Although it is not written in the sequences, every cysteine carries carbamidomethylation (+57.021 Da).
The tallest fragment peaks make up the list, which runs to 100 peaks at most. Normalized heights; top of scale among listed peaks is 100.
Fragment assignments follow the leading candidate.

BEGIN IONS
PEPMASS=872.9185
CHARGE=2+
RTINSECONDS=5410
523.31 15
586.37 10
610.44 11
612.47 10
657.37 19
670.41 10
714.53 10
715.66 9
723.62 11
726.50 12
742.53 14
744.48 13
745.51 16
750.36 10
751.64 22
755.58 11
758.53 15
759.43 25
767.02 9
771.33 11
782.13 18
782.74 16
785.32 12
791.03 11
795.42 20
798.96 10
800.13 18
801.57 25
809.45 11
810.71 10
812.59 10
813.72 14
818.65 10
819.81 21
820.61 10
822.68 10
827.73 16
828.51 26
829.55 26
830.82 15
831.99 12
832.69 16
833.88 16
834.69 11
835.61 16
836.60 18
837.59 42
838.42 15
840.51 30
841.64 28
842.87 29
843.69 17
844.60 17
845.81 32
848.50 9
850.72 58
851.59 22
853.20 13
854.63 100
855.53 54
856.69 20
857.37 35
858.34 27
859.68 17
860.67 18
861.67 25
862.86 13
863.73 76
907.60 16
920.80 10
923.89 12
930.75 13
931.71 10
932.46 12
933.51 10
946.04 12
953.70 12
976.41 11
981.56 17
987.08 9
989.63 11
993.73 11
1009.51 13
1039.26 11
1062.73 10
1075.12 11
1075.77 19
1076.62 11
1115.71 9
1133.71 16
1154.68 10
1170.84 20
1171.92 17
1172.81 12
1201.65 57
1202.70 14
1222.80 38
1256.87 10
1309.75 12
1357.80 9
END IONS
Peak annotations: 523.31 (y4) | 670.41 (y5) | 612.47 (b6) | 907.60 (b9) | 1222.80 (b12) | 1309.75 (b13) | 863.73 (precursor-H2O++)
Candidates: {"VLSIAQAHSPAFSCEQ": "very high"}
Formula: C75H117N21O25S | Theoretical neutral mass: 1743.8250 Da | Mass error: -1.5 ppm | Share of listed intensity explained: 10% | Cleavages seen: 5 of 15 | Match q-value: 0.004 | Taxon: Homo sapiens | Stretches of unproven order: V1-Q6, A7-S9, P10-A11, C14-Q16

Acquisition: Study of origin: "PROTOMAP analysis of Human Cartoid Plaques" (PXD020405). The sample derives from Homo sapiens. Sample conditions: material: carotid atherosclerotic plaque tissue; clinical group: carotid atherosclerosis; method: SDS-PAGE in-gel tryptic digest, label-free LC-MS/MS; fraction: gel band 1. The digesting enzyme was trypsin. MS2 fragmentation method: CID. Fragment tolerance: 0.5 m/z.